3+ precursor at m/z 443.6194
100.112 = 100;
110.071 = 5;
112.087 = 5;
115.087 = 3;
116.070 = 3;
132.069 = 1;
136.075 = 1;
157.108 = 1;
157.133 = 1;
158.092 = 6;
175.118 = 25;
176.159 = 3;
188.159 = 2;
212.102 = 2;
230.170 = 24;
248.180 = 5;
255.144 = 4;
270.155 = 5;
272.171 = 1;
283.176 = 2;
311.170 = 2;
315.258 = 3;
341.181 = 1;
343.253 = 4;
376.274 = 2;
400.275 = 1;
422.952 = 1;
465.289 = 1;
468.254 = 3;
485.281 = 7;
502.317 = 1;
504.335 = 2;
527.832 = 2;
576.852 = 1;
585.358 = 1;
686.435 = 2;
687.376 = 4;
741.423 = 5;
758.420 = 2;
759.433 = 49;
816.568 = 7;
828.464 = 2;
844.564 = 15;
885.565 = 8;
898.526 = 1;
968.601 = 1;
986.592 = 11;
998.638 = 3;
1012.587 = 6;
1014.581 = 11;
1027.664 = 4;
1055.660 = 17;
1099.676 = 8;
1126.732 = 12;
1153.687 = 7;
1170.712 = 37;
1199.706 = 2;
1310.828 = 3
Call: [TMT6plex]-LGSK[TMT6plex]PGGVR
Certainty: 0.99
Error: +1.7 ppm; Backbone bonds with an ion: 6 of 8; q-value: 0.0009; Organism: Nematostella vectensis; Precursor neutral mass: 1327.836 Da; Order not fixed by the main ion series: S3-K4, P5-G6
Peak labels: 175.118 = y(1), 485.281 = y(5), 465.289 = y(7)++, 986.592 = y(8), 343.253 = b(1), 400.275 = b(2), 844.564 = b(4), 998.638 = b(6), 1055.660 = b(7), 157.108 = y(1)-H2O, 158.092 = y(1)-NH3, 468.254 = y(5)-NH3, 315.258 = a(1), 816.568 = a(4), 1027.664 = a(7), 212.102 = internal-PGG, 311.170 = internal-PGGV, 502.317 = internal-GSK[TMT6plex], 112.087 = immonium R-NH3, 230.170 = cleaved tag

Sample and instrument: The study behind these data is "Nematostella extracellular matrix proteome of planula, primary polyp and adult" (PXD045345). The origin of the sample is Nematostella vectensis. Experimental condition: material: decellularized mesoglea (extracellular matrix). The digest was prepared with trypsin. Recorded on Q Exactive.